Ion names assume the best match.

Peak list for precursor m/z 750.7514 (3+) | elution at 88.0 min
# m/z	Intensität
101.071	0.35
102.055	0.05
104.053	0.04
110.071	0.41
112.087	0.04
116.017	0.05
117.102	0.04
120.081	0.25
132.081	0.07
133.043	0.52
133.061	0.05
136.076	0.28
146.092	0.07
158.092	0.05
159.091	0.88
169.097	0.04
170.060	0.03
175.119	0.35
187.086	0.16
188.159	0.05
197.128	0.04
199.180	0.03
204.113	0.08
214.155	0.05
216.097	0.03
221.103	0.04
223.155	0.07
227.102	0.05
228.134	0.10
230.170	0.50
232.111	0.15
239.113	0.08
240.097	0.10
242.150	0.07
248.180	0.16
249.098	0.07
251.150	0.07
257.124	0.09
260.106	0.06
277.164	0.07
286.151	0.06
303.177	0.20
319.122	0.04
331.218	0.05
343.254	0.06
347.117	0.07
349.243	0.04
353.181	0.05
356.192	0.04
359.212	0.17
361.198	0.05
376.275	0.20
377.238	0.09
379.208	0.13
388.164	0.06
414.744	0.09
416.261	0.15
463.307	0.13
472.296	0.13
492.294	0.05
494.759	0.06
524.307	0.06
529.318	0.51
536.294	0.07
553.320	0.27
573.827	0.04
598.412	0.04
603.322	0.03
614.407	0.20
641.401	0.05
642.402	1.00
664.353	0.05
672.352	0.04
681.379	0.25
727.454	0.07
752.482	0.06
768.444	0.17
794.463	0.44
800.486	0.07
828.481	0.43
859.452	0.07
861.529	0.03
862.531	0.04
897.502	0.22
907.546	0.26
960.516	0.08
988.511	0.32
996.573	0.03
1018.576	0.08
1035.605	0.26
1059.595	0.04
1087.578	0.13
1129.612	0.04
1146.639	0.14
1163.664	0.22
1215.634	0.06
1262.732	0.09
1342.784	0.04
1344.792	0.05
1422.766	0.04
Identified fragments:
101.07 → Q immonium
102.06 → E immonium
110.07 → H immonium
112.09 → R-NH3 immonium
133.04 → C(cam) immonium
158.09 → y1-NH3+
159.09 → W immonium
175.12 → y1+
214.16 → internal-QI-CO
223.16 → internal-HI-CO
228.13 → internal-VQ
230.17 → cleaved tag
232.11 → internal-C(+57.02)V-CO
242.15 → internal-QI
251.15 → internal-HI
257.12 → internal-QQ
260.11 → internal-C(+57.02)V
277.16 → y4++
286.15 → y2-NH3+
303.18 → y2+
319.12 → internal-WC(+57.02)-CO
331.22 → a1+
347.12 → internal-WC(+57.02)
356.19 → internal-VQQ
359.21 → b1+
379.21 → internal-LQH
388.16 → internal-C(+57.02)VQ
416.26 → y3+
472.30 → b2+
492.29 → internal-ILQH
529.32 → b3+
536.29 → y4-NH3+
553.32 → y4+
573.83 → y9-NH3++
614.41 → a4+
642.40 → b4+
664.35 → y5-NH3+
681.38 → y5+
794.46 → y6+
800.49 → a5+
828.48 → b5+
907.55 → y7+
960.52 → a6+
988.51 → b6+
1018.58 → y8-NH3+
1035.61 → y8+
1087.58 → b7+
1146.64 → y9-NH3+
1163.66 → y9+
1215.63 → b8+
1262.73 → y10+
1422.77 → y11+
Best hit: (+229.16)-ELGIWC(+57.02)VQQILQHIQR
ID confidence: 99%
Modifications: a TMT 6/10/11-plex tag on the N-terminus and carbamidomethylation on C6
Molecular formula: C98[13C]4H165N28[15N]O26S
Matched intensity: 73%
From protein: N-acylglucosamine 2-epimerase (RENBP, A0A669EEW7)
Species: Oreochromis niloticus
Measured neutral mass: 2249.232 Da

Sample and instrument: Organism of origin: Oreochromis niloticus niloticus. Conditions of this sample: fraction: 10. The proteins had been digested by trypsin. Fragmentation by HCD; spectra measured on Q Exactive.